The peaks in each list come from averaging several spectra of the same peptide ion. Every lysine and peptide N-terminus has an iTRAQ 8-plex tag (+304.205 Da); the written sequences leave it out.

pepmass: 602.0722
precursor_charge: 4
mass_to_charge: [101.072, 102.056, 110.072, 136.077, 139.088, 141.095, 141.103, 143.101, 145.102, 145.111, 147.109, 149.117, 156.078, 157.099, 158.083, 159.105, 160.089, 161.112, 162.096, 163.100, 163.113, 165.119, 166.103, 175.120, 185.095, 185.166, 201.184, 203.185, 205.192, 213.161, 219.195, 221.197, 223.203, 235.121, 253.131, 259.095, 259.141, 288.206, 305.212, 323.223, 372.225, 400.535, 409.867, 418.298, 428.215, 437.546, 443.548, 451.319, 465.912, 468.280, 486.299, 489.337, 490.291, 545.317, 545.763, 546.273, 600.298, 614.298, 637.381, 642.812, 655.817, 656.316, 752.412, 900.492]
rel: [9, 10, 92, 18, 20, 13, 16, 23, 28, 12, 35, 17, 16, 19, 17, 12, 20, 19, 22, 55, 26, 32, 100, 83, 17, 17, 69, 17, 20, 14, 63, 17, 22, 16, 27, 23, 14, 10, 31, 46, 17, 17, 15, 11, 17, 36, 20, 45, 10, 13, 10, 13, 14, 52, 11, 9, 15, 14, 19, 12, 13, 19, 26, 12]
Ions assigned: 110.072 Imm-H; 451.319 y1; 305.212 cleaved tag; 752.412 y4; 443.548 b10^3; 656.316 b10-17^2; 637.381 y3; 136.077 Imm-Y; 409.867 b9^3; 614.298 b9^2; 655.817 b10-18^2; 468.280 b1; 545.763 b8^2; 102.056 Imm-E; 546.273 b8^2 M+1; 101.072 Imm-Q
Possible sequences:
* YQGGHN(+0.98)AGHTLVIN(+0.98)GEK	fairly high
Modifications: deamidation on N6 and deamidation on N14 | Molecular formula: C91[13C]14H165N29[15N]2O33 | Monoisotopic mass: 2404.2596 Da | Bond coverage: 7 of 16 | Protein's organism: Escherichia coli | Order not fixed by the main ion series: Q2-G8, L11-I13, G15-E16

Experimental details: Species: Escherichia coli. Method used for fragmentation: HCD.